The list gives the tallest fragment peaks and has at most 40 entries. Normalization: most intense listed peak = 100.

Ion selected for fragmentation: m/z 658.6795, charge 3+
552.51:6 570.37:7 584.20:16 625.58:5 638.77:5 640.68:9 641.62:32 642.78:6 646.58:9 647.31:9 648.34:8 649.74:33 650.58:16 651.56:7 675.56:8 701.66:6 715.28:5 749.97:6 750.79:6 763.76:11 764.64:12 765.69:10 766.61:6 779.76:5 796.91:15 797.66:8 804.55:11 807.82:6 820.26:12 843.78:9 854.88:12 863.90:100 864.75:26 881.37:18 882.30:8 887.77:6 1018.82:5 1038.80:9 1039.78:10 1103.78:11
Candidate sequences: {"TFSITIHGVTLEEELER": "very high"}
Molecular formula: C87H140N22O30
Calculated monoisotopic mass: 1973.0106 Da
Precursor error: +3.1 ppm
Matched intensity: 34%
Cleavages seen: 4 of 16
Observed mass: 1973.017 Da
Matched peaks:
863.90 y(15)++
641.62 b(12)-H2O++
820.26 y(14)++
804.55 y(6)
763.76 y(13)++
647.31 y(11)-H2O++

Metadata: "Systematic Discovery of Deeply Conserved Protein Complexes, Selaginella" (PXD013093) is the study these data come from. The origin of the sample is Selaginella moellendorffii. The sample: run type: fraction series; material: green tissue; extract: native protein extract, size exclusion chromatography; fraction: SEC fraction 20. Enzyme used for proteolysis: trypsin. For these measurements the instrument was Orbitrap Fusion Lumos. The fragment scans are low resolution (about ±0.5 m/z).